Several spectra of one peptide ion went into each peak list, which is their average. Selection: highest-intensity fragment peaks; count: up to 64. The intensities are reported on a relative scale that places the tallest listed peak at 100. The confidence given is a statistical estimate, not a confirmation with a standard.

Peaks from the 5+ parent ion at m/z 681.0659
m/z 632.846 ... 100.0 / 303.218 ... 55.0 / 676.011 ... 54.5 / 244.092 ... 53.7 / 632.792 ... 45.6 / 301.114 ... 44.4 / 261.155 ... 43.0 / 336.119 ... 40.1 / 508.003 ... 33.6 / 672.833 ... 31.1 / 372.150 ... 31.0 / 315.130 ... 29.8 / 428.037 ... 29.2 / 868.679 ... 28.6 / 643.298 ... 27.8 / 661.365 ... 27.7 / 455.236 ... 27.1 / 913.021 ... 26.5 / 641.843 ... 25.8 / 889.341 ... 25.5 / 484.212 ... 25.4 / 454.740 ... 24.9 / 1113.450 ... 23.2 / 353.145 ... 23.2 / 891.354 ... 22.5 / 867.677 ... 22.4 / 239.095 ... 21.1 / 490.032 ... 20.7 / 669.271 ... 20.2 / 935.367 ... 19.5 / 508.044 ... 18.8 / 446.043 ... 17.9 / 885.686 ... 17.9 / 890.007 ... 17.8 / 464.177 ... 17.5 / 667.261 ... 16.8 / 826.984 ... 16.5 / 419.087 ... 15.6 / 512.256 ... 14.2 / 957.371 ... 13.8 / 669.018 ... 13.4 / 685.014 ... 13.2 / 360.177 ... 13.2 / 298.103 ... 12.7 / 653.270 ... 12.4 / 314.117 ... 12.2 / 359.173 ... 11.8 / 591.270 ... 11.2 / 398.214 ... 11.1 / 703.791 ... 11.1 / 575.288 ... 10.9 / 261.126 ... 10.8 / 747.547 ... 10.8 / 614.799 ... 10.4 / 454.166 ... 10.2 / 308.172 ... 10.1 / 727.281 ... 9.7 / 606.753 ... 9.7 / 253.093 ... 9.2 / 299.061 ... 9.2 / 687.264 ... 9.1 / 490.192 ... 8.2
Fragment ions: y3 = 261.155; y4 = 398.214; y5 = 512.256; y6 = 643.298; y11 2+ = 606.753; y13 2+ = 703.791; b3 = 336.119; b4 = 464.177
Best hit: YGDQAM[Oxidation]AGMDHSQMMGHMGHGNM[Oxidation]NHMNHGGK - speculative; alternatively YGDQAMAGMDHSQM[Oxidation]MGHMGHGNM[Oxidation]NHMNHGGK - speculative; alternatively YGDQAMAGMDHSQMM[Oxidation]GHMGHGNM[Oxidation]NHMNHGGK - speculative; alternatively YGDQAMAGM[Oxidation]DHSQMMGHMGHGNM[Oxidation]NHMNHGGK - speculative
Positional isomers that this scan does not fully resolve.

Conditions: The sample was prepared from Escherichia coli. Spectra were acquired by HCD fragmentation.